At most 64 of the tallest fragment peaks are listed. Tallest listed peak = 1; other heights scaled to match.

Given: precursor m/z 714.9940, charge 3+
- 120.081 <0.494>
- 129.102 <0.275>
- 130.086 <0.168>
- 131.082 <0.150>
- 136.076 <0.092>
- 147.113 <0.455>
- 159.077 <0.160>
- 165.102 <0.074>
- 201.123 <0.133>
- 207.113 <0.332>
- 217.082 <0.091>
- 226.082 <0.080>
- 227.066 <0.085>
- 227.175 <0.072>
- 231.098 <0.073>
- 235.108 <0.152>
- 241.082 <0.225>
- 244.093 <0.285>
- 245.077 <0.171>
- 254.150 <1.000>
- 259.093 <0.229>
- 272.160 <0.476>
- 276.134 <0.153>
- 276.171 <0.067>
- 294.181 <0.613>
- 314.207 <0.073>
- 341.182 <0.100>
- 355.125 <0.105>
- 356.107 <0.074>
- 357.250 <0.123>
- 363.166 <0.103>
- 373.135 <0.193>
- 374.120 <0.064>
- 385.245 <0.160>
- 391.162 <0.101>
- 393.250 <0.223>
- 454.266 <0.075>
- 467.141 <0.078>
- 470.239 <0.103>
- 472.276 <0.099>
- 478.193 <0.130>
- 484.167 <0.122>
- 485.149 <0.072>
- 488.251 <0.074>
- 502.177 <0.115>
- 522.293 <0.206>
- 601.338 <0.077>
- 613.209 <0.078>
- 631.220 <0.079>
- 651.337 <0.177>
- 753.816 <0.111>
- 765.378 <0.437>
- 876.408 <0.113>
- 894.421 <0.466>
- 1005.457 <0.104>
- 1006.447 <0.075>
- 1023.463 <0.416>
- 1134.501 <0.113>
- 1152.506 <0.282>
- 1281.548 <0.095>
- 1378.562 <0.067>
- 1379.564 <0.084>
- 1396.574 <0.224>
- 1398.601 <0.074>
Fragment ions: 120.081 imm. F, 129.102 y1-H2O, 130.086 y1-NH3, 131.082 a2, 147.113 y1, 159.077 b2, 201.123 internal SL, 207.113 internal SF-CO, 217.082 internal DE-CO, 227.066 internal DE-H2O, 227.175 internal LL, 231.098 internal EE-CO, 235.108 internal SF, 241.082 internal EE-H2O, 244.093 internal QD, 245.077 internal DE, 254.150 b3-H2O, 259.093 internal EE, 272.160 b3, 276.134 internal FQ, 276.171 y2-H2O, 294.181 y2, 314.207 internal SLL, 355.125 internal QDE-H2O, 356.107 internal DEE-H2O, 357.250 a4, 363.166 internal SFQ, 373.135 internal QDE, 374.120 internal DEE, 385.245 b4, 391.162 internal FQD, 393.250 y3, 454.266 b5-H2O, 472.276 b5, 478.193 internal SFQD, 502.177 internal QDEE, 522.293 y4, 601.338 b6-H2O, 651.337 y5, 753.816 y12-H2O++, 765.378 y6, 876.408 y7-H2O, 894.421 y7, 1005.457 y8-H2O, 1023.463 y8, 1134.501 y9-H2O, 1152.506 y9, 1281.548 y10, 1378.562 y11-H2O, 1379.564 y11-H2O iso1, 1396.574 y11
Assignment: ASLLSFQDEEEENEEVFK (99%)
Species: Homo sapiens

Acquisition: The biological material was derived from Homo sapiens. Experimental condition: strain: HEK293T; material: cells; extract: in-gel tryptic digest of gel slices. The proteins had been digested by trypsin. Note that the data were acquired on Orbitrap Fusion with HCD fragmentation.